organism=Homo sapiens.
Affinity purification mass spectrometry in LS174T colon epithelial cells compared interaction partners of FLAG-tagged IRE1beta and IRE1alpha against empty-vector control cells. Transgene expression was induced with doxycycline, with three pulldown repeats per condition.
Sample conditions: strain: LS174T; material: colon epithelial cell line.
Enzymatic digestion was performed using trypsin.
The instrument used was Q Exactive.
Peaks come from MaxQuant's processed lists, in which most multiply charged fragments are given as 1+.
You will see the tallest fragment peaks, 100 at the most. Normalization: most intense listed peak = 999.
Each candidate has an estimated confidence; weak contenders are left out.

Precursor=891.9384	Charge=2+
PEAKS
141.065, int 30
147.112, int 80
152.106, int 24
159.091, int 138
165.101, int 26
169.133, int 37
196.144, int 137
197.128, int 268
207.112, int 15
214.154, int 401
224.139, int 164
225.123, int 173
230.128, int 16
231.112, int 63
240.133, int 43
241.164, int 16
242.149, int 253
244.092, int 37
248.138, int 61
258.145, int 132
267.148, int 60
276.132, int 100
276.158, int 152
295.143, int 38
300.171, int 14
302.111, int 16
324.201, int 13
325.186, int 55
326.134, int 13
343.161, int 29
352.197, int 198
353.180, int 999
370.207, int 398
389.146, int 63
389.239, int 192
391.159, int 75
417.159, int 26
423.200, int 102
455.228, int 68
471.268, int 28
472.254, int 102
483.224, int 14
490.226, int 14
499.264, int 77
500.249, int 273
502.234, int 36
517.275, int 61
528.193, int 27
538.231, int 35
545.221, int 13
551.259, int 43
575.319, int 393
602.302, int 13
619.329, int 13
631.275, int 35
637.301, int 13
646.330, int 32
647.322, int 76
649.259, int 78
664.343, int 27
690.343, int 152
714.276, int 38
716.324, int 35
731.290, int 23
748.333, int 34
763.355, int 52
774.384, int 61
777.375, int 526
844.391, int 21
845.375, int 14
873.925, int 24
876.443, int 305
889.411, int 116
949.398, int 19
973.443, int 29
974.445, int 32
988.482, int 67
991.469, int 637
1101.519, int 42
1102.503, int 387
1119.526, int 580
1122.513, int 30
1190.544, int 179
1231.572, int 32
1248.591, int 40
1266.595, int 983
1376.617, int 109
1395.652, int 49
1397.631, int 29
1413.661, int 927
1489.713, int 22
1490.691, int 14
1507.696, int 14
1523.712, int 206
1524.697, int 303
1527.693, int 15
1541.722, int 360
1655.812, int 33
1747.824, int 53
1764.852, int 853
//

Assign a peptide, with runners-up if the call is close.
{"QLQFFQDVSDWLEK": "99%"}

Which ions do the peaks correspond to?
| m/z | ion |
|---|---|
| 147.112 | y1 |
| 159.091 | immonium W |
| 214.154 | a2 |
| 224.139 | b2-H2O |
| 225.123 | b2-NH3 |
| 242.149 | b2 |
| 244.092 | QD internal |
| 248.138 | QF-CO internal |
| 258.145 | y2-H2O |
| 267.148 | FF-CO internal |
| 276.132 | QF internal |
| 295.143 | FF internal |
| 300.171 | WL internal |
| 302.111 | DW internal |
| 343.161 | QDV internal |
| 352.197 | b3-H2O |
| 353.180 | b3-NH3 |
| 370.207 | b3 |
| 389.146 | SDW internal |
| 389.239 | y3 |
| 391.159 | FQD internal |
| 417.159 | DVSD internal |
| 423.200 | QFF internal |
| 490.226 | FQDV internal |
| 499.264 | b4-H2O |
| 500.249 | b4-NH3 |
| 517.275 | b4 |
| 538.231 | FFQD internal |
| 551.259 | y9-H2O(2+) |
| 575.319 | y4 |
| 646.330 | b5-H2O |
| 647.322 | b5-NH3 |
| 664.343 | b5 |
| 690.343 | y5 |
| 774.384 | b6-H2O |
| 777.375 | y6 |
| 876.443 | y7 |
| 889.411 | b7-H2O |
| 974.445 | y8-NH3 |
| 988.482 | b8-H2O |
| 991.469 | y8 |
| 1101.519 | y9-H2O |
| 1102.503 | y9-NH3 |
| 1119.526 | y9 |
| 1190.544 | b10-H2O |
| 1248.591 | y10-H2O |
| 1266.595 | y10 |
| 1376.617 | b11-H2O |
| 1395.652 | y11-H2O |
| 1413.661 | y11 |
| 1489.713 | b12-H2O |
| 1490.691 | b12-NH3 |
| 1523.712 | y12-H2O |
| 1524.697 | y12-NH3 |
| 1541.722 | y12 |

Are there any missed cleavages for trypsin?
No missed cleavages.